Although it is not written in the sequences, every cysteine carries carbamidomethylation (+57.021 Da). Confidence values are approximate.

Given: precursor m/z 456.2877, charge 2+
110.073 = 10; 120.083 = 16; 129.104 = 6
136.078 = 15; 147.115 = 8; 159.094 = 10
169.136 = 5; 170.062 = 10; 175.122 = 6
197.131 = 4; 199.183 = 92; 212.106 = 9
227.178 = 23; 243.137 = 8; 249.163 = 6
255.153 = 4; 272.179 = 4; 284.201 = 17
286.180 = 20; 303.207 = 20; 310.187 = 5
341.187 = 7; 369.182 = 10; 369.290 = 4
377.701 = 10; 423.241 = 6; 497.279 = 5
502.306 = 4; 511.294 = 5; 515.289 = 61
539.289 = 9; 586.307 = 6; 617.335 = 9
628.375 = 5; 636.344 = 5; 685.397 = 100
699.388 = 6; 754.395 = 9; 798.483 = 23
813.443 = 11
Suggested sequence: LLGLPDGVK [99%]
PTMs: none
Elemental formula: C42H74N10O12
Precursor mass error: +13.2 ppm
Share of listed intensity explained: 66%
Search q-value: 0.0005
Observed mass: 910.561 Da
Order not shown by the fragments: P5-D6, G7-V8
Fragment ions:
y1-H2O 129.104
y1 147.115
a2 199.183
b2 227.178
b3 284.201
y3-NH3 286.180
y3 303.207
int PDGV 369.182
y5-H2O 497.279
y5 515.289
y6 628.375
y7 685.397
y8 798.483

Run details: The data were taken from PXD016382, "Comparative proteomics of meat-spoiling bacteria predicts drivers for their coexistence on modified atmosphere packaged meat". Sample conditions: material: bacterial cells; medium: meat simulation medium; time: exponential growth phase. The protease here was trypsin. Fragmentation: HCD; instrument: Q Exactive HF-X.